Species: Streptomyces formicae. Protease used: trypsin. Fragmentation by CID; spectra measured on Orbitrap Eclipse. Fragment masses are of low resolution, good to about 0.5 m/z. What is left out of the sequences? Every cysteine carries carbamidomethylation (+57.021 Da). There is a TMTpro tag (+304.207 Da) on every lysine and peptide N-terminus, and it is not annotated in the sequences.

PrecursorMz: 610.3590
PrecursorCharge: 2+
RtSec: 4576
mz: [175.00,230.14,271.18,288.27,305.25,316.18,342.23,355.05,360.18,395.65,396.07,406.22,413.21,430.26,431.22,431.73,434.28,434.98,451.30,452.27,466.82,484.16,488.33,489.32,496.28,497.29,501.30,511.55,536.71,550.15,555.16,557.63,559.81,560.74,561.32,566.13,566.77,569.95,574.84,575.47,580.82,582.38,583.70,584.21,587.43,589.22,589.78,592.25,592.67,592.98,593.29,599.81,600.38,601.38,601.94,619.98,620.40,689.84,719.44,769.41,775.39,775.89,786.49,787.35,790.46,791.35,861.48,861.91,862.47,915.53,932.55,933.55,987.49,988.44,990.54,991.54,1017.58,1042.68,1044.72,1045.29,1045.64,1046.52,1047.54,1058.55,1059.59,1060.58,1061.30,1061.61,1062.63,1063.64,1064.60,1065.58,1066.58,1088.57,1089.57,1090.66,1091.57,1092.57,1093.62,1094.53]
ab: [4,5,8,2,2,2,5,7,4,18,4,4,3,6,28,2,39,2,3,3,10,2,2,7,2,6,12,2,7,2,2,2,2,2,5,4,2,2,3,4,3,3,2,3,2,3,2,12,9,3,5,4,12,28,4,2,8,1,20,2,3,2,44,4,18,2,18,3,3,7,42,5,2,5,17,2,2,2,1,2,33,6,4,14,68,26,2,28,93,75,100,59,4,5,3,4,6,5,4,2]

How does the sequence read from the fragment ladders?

From precursor m/z 610.3590 and charge 2+, the neutral mass comes to 1218.703 Da.

y-ion series, C-terminus onward, starting at 19.018 (water plus a proton):
y2 288.27: +269.25 = a gap consistent with L/I + R
y4 430.26: +141.99 = maybe A + A
y5 501.30: +71.04 = A
y6 600.38: +99.08 = V
y7 786.49: +186.11 = W
Delta mass, final y ion to intact peptide (MH+): 433.22 = E with the terminal +304.21

Reading from the N-terminal end, the b series starts at a proton (1.007):
b1 434.28: +433.27 = E with the terminal +304.21
b2 620.40: +186.12 = W
b3 719.44: +99.04 = V
b4 790.46: +71.02 = A
b5 861.48: +71.02 = A
b6 932.55: +71.07 = A
b7 1045.64: +113.09 = L/I
From the final b ion to the full peptide (MH+, water subtracted): 156.06 = R

Record: peptide EWVAAALR, matched; mass 1218.705 Da, calculated. The masses do not tell L from I, so that choice is not read from the ladders.

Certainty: 0.99
What each peak is: 288.27 = y2; 430.26 = y4; 501.30 = y5; 600.38 = y6; 786.49 = y7; 434.28 = b1; 620.40 = b2; 719.44 = b3; 790.46 = b4; 861.48 = b5; 932.55 = b6; 1045.64 = b7; 271.18 = y2-NH3; 342.23 = y3-NH3; 582.38 = y6-H2O; 769.41 = y7-NH3; 406.22 = a1; 592.25 = a2; 601.38 = p-H2O^2+; 787.35 = y7 isotope; 791.35 = b4 isotope; 933.55 = b6 isotope; 1046.52 = b7 isotope